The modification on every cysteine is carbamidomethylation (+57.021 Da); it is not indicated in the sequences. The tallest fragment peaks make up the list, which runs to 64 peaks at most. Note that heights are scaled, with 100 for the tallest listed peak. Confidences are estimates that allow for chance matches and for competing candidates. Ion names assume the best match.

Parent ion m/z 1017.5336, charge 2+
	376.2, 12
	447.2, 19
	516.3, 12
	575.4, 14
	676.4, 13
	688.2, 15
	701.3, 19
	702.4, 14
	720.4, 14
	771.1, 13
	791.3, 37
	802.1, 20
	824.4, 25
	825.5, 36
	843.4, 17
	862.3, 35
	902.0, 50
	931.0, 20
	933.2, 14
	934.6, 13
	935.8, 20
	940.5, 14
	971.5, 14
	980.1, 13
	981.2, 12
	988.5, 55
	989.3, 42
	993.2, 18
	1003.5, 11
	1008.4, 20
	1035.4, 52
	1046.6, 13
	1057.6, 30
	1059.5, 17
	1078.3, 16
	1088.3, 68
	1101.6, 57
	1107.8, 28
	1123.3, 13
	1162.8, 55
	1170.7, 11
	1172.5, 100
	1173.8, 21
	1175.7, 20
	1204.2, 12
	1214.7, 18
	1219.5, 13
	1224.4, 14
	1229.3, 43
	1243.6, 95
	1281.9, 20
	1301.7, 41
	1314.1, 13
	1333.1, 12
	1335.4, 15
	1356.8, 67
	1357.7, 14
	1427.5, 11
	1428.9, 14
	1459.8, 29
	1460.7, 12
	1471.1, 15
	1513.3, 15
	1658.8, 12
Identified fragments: 376.2 y4, 447.2 y5 +A, 575.4 y7 +GA, 825.5 y9 +HL, 988.5 y10 +Y, 1101.6 y11 +I, 1172.5 y12 +A, 1243.6 y13 +A, 1356.8 y14 +L, 902.0 y17^2+ +WFI, 791.3 b6, 862.3 b7 +A, 1046.6 b9 +AI, 1459.8 b12 +YHL, 1658.8 b15 +GAA, 1008.4 p-H2O^2+, 1357.7 y14 isotope, 1460.7 b12 isotope
Top candidate: ACWFILAAIYHLGAAGATK
Confidence: 0.99
Next best: none
Calculated mass: 2033.0557 Da | Explained intensity: 42% | Observed mass: 2033.053 Da | Order not fixed by the main ion series: A1-C2, W3-I5, H11-L12, G13-A14, G16-K19

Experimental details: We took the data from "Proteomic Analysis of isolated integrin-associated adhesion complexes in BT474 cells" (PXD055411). In terms of species, the sample is from Homo sapiens. Conditions of this sample: strain: BT474; material: isolated integrin-associated adhesion complexes. Data acquired on LTQ FT. Expect fragment mass errors of up to 0.5 m/z.